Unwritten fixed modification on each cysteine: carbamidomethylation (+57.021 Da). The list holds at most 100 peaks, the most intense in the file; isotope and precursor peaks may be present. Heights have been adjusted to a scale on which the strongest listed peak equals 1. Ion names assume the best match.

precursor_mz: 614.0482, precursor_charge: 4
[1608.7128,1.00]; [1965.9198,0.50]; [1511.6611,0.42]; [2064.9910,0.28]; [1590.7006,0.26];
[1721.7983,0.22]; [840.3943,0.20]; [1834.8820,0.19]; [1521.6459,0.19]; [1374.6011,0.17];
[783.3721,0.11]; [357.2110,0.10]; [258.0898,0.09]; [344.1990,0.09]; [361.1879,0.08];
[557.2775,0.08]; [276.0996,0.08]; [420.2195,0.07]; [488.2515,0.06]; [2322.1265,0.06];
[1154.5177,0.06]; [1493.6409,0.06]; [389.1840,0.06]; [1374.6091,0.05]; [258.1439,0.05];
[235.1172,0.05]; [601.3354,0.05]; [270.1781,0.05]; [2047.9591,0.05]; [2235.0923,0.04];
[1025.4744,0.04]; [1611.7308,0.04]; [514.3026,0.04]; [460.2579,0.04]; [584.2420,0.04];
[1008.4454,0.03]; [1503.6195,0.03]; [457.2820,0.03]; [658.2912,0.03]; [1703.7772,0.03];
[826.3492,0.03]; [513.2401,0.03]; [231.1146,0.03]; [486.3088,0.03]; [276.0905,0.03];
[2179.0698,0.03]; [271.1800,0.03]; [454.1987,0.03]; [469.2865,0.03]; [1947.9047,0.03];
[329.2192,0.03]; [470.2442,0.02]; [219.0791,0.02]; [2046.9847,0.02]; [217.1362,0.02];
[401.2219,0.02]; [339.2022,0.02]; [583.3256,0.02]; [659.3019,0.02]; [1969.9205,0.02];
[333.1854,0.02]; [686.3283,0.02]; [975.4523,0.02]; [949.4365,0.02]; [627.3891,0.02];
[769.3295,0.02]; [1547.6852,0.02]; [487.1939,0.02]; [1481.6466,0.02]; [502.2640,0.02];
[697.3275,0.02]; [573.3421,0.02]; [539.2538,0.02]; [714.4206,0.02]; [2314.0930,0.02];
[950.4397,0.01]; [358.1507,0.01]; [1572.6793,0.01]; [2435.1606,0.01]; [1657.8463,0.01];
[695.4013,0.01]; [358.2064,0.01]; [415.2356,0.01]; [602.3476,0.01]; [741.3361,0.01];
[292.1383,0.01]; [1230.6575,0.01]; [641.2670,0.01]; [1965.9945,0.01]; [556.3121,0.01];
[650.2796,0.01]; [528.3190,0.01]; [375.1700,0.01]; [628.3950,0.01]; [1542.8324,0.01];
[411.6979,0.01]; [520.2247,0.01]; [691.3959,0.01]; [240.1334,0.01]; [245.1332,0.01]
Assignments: int(ML-CO) at 217.1362, b2 at 219.0791, int(VM) at 231.1146, int(PH) at 235.1172, int(SGL-H2O) at 240.1334, int(ML) at 245.1332, b3-H2O at 258.0898, int(SGL) at 258.1439, b3 at 276.0996, int(PHG) at 292.1383, y3 at 333.1854, int(LVM) at 344.1990, int(SGLV) at 357.2110, int(HGY) at 358.1507, a4 at 361.1879, b4 at 389.1840, int(GLVM) at 401.2219, y8-H2O++ at 411.6979, y4 at 420.2195, int(LVML) at 457.2820, a5 at 460.2579, b5-H2O at 470.2442, int(HGYE) at 487.1939, b5 at 488.2515, y10++ at 513.2401, y5 at 557.2775, int(PHGYE) at 584.2420, int(PHGYEG) at 641.2670, y7 at 783.3721, y8 at 840.3943, y10-NH3 at 1008.4454, y10 at 1025.4744, y11 at 1154.5177, y13 at 1374.6011, y14-H2O at 1493.6409, y14 at 1511.6611, y15-H2O at 1590.7006, y15 at 1608.7128, y16-H2O at 1703.7772, y16 at 1721.7983, y17 at 1834.8820, y18-H2O at 1947.9047, y18 at 1965.9198, y19-H2O at 2046.9847, y19-NH3 at 2047.9591, y19 at 2064.9910, y21 at 2235.0923, y22 at 2322.1265
Best candidate: MSGLVMLLPHGYEGQGPEHSSAR (0.99)
Modified residues: none
Elemental formula: C105H165N31O33S2
Calculated monoisotopic mass: 2452.1627 Da
Mass error: +0.4 ppm
Matched intensity: 80%
Bonds covered: 17 of 22
Taxon: Caulobacter vibrioides

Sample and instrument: Taxon: Caulobacter vibrioides NA1000. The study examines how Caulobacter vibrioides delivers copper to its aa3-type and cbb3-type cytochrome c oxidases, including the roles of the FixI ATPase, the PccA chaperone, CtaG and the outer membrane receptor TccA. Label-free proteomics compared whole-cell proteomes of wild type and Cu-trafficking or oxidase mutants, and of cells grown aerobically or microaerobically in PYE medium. Experimental condition: strain: NA1000; material: whole cells. Protease used: trypsin. Spectra from timsTOF Pro.